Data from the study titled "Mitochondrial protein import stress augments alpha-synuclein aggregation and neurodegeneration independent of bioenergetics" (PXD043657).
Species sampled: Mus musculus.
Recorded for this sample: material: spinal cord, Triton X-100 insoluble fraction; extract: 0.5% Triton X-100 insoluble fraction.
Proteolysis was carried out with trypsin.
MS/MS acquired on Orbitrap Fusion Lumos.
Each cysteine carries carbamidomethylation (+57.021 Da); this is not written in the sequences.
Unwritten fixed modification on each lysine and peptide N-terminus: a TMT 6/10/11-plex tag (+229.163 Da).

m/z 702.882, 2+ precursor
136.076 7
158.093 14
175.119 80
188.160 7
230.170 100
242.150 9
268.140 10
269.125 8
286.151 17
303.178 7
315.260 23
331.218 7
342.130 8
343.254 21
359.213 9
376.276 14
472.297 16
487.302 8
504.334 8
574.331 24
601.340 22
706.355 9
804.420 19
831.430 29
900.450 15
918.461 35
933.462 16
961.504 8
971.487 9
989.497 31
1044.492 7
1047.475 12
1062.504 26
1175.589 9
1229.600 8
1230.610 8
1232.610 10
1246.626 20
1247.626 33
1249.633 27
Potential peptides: {"IEETESALQR": 0.99}
PTMs: only the fixed ones
Cleavages seen: 8 of 9
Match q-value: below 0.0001
Protein: Janus kinase and microtubule-interacting protein 3 (Jakmip3, Q5DTN8)
Annotated peaks:
y1 175.12
y2 303.18
y4 487.30
y5 574.33
y7 804.42
y8 933.46
y9 1062.50
b1 343.25
b2 472.30
b3 601.34
b5 831.43
b6 918.46
b7 989.50
y1-NH3 158.09
y2-NH3 286.15
y9-H2O 1044.49
b6-H2O 900.45
b7-H2O 971.49
a1 315.26
a7 961.50
int LQ 242.15
tag ion 230.17